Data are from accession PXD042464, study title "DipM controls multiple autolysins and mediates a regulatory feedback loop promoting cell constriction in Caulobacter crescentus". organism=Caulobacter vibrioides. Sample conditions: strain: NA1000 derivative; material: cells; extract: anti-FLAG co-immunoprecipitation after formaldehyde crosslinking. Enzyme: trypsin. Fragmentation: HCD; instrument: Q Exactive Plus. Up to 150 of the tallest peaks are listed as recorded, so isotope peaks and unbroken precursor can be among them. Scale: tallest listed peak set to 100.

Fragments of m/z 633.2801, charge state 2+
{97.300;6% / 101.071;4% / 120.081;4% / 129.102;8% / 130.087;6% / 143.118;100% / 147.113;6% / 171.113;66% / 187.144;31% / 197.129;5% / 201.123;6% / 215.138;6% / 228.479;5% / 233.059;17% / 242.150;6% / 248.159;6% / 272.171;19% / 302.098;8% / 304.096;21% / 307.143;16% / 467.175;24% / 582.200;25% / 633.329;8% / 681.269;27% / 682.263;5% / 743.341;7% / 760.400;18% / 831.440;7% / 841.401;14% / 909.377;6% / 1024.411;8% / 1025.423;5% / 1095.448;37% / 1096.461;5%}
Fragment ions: 147.113 -> y(1) | 307.143 -> y(2) | 467.175 -> y(3) | 582.200 -> y(4) | 681.269 -> y(5) | 909.377 -> y(7) | 1024.411 -> y(8) | 1095.448 -> y(9) | 171.113 -> b(2) | 242.150 -> b(3) | 129.102 -> y(1)-18 | 130.087 -> y(1)-17 | 143.118 -> a(2) | 302.098 -> internal ADD | 1025.423 -> y(8) isotope | 1096.461 -> y(9) isotope
Assignment: AVADDIVDC(cam)C(cam)K 0.99
Share of listed intensity explained: 65%; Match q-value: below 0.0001; Taxon: Caulobacter vibrioides; Precursor neutral mass: 1264.546 Da; Residues the ladder does not order: A1-V2, D5-I6